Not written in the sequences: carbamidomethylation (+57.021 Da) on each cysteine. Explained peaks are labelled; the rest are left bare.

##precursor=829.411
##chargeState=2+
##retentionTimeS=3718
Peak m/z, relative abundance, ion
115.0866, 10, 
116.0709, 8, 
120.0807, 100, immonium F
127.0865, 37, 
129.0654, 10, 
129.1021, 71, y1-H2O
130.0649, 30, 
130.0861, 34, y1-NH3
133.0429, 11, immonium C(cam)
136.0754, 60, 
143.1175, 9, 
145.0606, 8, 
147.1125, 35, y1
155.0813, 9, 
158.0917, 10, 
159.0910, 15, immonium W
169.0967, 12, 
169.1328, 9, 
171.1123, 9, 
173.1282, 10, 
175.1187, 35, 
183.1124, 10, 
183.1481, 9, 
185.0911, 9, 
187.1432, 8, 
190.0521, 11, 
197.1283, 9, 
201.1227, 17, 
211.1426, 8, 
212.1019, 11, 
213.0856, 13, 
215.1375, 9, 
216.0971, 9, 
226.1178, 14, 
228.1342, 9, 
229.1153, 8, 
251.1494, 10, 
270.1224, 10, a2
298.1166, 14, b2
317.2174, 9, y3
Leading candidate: (-17.03)-QWGSQLHTFCIGLK
Conf.: 0.60
Could also be: another sequence or form (0.40)
Neutral mass: 1656.807 Da

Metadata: Digested with trypsin. The fragments were produced by HCD.